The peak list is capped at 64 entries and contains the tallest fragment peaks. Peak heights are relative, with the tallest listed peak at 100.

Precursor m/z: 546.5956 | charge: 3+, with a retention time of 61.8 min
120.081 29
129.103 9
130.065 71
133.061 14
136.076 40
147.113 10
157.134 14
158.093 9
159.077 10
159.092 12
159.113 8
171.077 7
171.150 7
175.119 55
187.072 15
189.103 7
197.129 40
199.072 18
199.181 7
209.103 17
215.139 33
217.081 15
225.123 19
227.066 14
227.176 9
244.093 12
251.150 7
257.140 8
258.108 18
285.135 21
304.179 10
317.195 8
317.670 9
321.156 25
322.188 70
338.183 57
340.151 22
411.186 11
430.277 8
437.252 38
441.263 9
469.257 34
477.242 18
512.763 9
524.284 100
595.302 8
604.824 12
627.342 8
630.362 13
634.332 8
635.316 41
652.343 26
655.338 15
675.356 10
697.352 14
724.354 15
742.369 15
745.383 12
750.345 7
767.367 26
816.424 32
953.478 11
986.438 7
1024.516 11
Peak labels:
y(4) 524.284
b(3) 322.188
y(2) 338.183
y(1) 175.119
y(5)-NH3 635.316
imm. Y 136.076
y(3) 437.252
b(4) 469.257
imm. F 120.081
y(6) 767.367
y(5) 652.343
y(2)-NH3 321.156
HF internal 285.135
SE-H2O internal 199.072
b(6) 742.369
b(5) 655.338
b(6)-H2O 724.354
SE internal 217.081
a(2) 157.134
DQ internal 244.093
imm. W 159.092
b(3)-H2O 304.179
a(4) 441.263
y(5)-H2O++ 317.670
y(1)-NH3 158.093
a(5) 627.342
y(5)-H2O 634.332
HF-CO internal 257.140
b(8) 986.438
LH internal 251.150
y(6)-NH3 750.345
Leading candidate: ALHFWSEDQSVYR
ID confidence: very high, 99%
Chemical formula: C75H104N20O22
Share of listed intensity explained: 60%
Bonds covered: 10 of 12
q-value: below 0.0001
Protein match: ErfK/YbiS/YcfS/YnhG family protein (Pden_2581, A1B574)
Protein positions: 96-108

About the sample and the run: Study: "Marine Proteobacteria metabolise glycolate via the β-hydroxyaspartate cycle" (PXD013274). Species of origin: Paracoccus denitrificans PD1222. The study asks how marine Proteobacteria assimilate glyoxylate derived from glycolate, and proposes the β-hydroxyaspartate cycle. The proteome of Paracoccus denitrificans grown on glycolate was compared with growth on succinate, with four replicate cultures per carbon source. Sample conditions: strain: PD1222; material: cells; time: mid-exponential phase; extract: SDS lysate, tryptic peptides (SP3). Cleavage enzyme: trypsin. The mass spectrometer was Q Exactive.